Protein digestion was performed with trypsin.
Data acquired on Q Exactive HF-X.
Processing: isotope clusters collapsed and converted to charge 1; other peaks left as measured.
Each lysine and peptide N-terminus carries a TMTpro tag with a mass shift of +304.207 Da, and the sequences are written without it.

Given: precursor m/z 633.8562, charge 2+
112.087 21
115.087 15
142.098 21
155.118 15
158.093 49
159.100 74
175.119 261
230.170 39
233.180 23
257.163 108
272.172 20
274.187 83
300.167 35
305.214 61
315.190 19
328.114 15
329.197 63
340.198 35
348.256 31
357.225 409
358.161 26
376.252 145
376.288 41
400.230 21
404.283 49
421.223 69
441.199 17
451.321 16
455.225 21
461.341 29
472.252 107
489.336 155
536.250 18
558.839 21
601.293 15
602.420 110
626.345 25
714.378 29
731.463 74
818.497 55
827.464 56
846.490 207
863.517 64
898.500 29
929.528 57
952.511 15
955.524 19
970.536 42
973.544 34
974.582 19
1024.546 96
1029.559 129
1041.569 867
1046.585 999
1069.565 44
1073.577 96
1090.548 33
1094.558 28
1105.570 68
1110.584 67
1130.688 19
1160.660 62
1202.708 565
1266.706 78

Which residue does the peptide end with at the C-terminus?
Arginine, R.

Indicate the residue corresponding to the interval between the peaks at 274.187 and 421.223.
That is a gap of 147.036, so it matches methionine (M) with oxidation (residue mass 147.035).

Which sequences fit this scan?
AILEDM[+15.9949]VR
Posterior probability: 99%

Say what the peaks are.
imm. R-NH3 (112.087) | y1-NH3 (158.093) | y1 (175.119) | y2-NH3 (257.163) | y2 (274.187) | tag ion (305.214) | a1 (348.256) | y3-CH4SO (357.225) | LED internal (358.161) | b1 (376.252) | y3 (421.223) | a2 (461.341) | y4-CH4SO (472.252) | b2 (489.336) | y4 (536.250) | y5-CH4SO (601.293) | b3 (602.420) | y6-CH4SO (714.378) | b4 (731.463) | a5 (818.497) | y7-CH4SO (827.464) | b5 (846.490) | b6-CH4SO (929.528) | p (1266.706)